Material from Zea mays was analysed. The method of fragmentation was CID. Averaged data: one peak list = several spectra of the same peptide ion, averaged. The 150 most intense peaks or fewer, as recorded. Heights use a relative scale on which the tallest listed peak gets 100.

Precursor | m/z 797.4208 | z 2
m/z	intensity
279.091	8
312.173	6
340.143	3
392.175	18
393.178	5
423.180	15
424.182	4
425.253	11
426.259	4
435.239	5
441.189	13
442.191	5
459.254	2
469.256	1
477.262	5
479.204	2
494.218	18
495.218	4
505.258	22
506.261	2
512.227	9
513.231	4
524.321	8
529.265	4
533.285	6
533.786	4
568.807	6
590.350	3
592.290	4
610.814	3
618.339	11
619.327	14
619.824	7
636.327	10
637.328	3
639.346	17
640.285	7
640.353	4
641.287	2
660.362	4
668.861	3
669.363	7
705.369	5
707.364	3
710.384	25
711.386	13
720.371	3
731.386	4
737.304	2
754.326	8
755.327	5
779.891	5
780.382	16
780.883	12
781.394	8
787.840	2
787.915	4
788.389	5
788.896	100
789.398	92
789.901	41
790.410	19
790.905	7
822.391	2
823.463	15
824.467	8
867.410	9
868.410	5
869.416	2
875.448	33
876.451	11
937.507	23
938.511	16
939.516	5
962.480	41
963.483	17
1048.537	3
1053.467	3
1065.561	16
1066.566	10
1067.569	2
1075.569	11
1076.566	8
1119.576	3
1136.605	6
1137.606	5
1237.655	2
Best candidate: QEVTAQNLADVIHR
Est. probability: 99%
Modified residues: none
Formula: C67H112N22O23
Theoretical neutral mass: 1592.8271 Da
Explained intensity: 62%
Bonds covered: 11 of 13
Residues the ladder does not order: Q1-E2, H13-R14
Fragment assignments: y2+ at 312.173; b3-NH3+ at 340.143; y3+ at 425.253; y3+ 13C at 426.259; b4-NH3+ at 441.189; b4-NH3+ 13C at 442.191; y8++ at 469.256; b5-NH3+ at 512.227; b5-NH3+ 13C at 513.231; y4+ at 524.321; y9++ at 533.285; y9++ 13C at 533.786; y10++ at 568.807; y11-NH3++ at 610.814; y11++ at 619.327; y11++ 13C at 619.824; y5+ at 639.346; b6-NH3+ at 640.285; y5+ 13C at 640.353; b6-NH3+ 13C at 641.287; y12++ at 668.861; y6+ at 710.384; y6+ 13C at 711.386; b7-NH3+ at 754.326; b7-NH3+ 13C at 755.327; prec-NH3++ at 788.896; prec-NH3++ 13C at 789.398; prec-NH3++ 13C2 at 789.901; prec-NH3++ 13C3 at 790.410; y7+ at 823.463; y7+ 13C at 824.467; b8-NH3+ at 867.410; b8-NH3+ 13C at 868.410; b8-NH3+ 13C2 at 869.416; y8+ at 937.507; y8+ 13C at 938.511; y8+ 13C2 at 939.516; y9-NH3+ at 1048.537; b10-NH3+ at 1053.467; y9+ at 1065.561; y9+ 13C at 1066.566; y9+ 13C2 at 1067.569; y10-NH3+ at 1119.576; y10+ at 1136.605; y10+ 13C at 1137.606; y11+ at 1237.655